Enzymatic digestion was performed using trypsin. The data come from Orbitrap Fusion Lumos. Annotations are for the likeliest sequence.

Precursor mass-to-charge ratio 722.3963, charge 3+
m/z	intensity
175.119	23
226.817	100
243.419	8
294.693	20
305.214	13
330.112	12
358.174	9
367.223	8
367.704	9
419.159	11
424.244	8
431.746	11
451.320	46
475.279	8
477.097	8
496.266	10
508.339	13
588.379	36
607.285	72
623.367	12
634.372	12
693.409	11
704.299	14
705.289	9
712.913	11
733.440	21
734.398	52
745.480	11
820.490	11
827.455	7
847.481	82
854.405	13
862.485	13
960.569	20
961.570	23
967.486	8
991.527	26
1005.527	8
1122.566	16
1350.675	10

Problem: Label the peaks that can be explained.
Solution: 451.320 (y_1), 588.379 (y_2), 294.693 (y_2^2), 634.372 (b_3), 733.440 (b_4), 862.485 (b_5), 991.527 (b_6), 1122.566 (b_7), 1350.675 (b_9), 305.214 (intact tag)

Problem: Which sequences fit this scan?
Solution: (+304.21)-ELSVEEMLDQVHK(+304.21) (0.99)

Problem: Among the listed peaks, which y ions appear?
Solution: y1 and y2.

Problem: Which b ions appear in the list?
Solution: b3, b4, b5, b6, b7 and b9.